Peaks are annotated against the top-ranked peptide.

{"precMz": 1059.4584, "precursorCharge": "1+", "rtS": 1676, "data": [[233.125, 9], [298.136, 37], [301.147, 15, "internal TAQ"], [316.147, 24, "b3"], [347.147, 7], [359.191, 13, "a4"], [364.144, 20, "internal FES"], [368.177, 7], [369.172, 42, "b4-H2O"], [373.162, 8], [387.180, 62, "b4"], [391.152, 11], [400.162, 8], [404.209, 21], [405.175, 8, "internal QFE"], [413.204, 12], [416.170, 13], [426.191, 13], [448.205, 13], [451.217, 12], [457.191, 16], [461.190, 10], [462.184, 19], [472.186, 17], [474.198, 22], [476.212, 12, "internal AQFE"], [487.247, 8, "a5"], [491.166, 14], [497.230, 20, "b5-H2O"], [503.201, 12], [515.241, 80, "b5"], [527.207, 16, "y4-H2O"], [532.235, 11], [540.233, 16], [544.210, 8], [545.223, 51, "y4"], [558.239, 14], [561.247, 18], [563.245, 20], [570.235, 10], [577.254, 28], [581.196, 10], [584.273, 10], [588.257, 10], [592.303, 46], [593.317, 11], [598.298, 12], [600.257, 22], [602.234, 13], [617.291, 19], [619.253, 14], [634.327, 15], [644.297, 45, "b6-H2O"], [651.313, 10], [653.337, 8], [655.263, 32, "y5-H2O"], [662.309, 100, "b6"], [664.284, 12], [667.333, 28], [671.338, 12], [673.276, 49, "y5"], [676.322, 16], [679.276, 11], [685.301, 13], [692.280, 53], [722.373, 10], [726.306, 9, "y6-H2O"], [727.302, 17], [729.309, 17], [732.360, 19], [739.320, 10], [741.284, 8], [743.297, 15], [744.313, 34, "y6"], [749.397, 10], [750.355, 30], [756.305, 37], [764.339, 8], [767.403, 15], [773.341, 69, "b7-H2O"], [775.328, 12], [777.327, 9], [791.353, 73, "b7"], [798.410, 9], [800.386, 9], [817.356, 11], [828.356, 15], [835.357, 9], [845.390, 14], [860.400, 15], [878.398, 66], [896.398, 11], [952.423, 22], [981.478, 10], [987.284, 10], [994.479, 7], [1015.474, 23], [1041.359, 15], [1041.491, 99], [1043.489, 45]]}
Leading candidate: DVTAQFESY
Estimated confidence: 0.99
Other candidates: -
Modified residues: none
Bond coverage: 5 of 8
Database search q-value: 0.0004
Source protein: Hyaluronan mediated motility receptor (HMMR, O75330)
Position in protein: 454-462

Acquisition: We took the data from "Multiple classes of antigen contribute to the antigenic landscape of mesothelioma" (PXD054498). Source organism: Homo sapiens. The study maps the HLA class I immunopeptidome of mesothelioma to find candidate vaccine antigens such as cancer-testis antigens, endogenous retrovirus peptides and modified peptides. This deposit holds four pleural effusion cell samples, one per patient with epithelioid mesothelioma, each analysed once; there is no control group. Sample details: material: pleural effusion cells; clinical group: epithelioid malignant pleural mesothelioma; extract: HLA class I peptides (W6/32 immunoprecipitation). The peptides were not produced by a protease digestion step. Acquisition was done on Bruker Daltonics timsTOF series.